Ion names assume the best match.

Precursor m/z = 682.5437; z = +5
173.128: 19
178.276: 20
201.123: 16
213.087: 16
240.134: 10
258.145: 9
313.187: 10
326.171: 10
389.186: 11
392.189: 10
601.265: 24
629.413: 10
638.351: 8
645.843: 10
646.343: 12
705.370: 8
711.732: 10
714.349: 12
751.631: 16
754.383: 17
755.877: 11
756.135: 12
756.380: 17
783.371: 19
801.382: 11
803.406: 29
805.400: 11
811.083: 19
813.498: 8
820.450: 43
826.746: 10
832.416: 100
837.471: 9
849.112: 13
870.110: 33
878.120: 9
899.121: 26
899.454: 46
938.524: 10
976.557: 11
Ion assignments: 820.450 = y6 | 645.843 = y10²⁺ | 705.370 = y17³⁺ | 754.383 = y18³⁺ +M(+15.99) | 803.406 = y19³⁺ +F | 832.416 = y20³⁺ +S | 870.110 = y21³⁺ +L | 899.121 = y22³⁺ +S | 201.123 = b2 +LS | 258.145 = b3 +G | 389.186 = b4 +M | 601.265 = b6 +PD | 714.349 = b7 +L | 801.382 = b8 +S | 240.134 = b3-H2O | 783.371 = b8-H2O | 173.128 = a2 | 213.087 = internal PD | 326.171 = internal PDL | 646.343 = y10²⁺ iso1 | 899.454 = y22³⁺ iso1
Top candidate: LSGMPDLSLSFM(+15.99)NPRLLDDVSFHPC(+57.02)IRFK (confidence 0.90)
PTMs: oxidation on M12 and carbamidomethylation on C25 | Monoisotopic mass: 3407.6829 Da | Precursor mass error: -0.2 ppm | Intensity explained: 68% | Cleavages seen: 12 of 28 | Residues the ladder does not order: L1-S2, P5-D6, N13-D19, V20-H23, P24-K29

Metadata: Organisms in this study: Homo sapiens and Mus musculus. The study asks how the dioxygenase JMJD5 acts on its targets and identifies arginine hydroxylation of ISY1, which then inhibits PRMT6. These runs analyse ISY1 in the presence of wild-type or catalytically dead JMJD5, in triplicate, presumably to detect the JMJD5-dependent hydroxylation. Recorded for this sample: genotype: JMJD5 catalytically dead mutant. The protease used was trypsin. Instrument: Orbitrap Fusion Lumos (fragmentation by HCD).